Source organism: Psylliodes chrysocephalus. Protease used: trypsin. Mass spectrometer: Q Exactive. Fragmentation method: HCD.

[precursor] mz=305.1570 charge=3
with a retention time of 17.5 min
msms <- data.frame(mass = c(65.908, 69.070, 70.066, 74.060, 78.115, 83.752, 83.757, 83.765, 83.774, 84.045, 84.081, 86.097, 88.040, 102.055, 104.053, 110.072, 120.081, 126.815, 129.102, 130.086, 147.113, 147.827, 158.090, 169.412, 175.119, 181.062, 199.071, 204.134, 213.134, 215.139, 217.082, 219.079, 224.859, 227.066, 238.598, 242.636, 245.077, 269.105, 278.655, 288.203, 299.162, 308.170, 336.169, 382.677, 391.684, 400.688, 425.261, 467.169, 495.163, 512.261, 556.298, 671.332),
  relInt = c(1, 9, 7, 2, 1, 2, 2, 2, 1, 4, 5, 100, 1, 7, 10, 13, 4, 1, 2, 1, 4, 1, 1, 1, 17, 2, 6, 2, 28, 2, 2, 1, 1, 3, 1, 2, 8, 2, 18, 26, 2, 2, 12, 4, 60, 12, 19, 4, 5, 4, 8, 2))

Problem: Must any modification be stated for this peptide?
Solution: None.

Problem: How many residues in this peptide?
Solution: The peptide is 7 residues long.

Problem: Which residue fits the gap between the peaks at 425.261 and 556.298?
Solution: The gap is 131.037, which matches methionine (M), residue mass 131.040.

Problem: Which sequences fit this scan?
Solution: IEDMHIR [confident]

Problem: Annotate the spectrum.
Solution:
y1	175.119
y2	288.203
y3	425.261
y3 2+	213.134
y4	556.298
y4 2+	278.655
y5	671.332
y5 2+	336.169
y6 2+	400.688
y1-NH3	158.090
y6-H2O 2+	391.684
a2	215.139
internal ED-CO	217.082
internal ED-H2O	227.066
internal ED	245.077
internal MH	269.105
E-H2O immonium	84.045
L/I immonium	86.097
D immonium	88.040
E immonium	102.055
M immonium	104.053
H immonium	110.072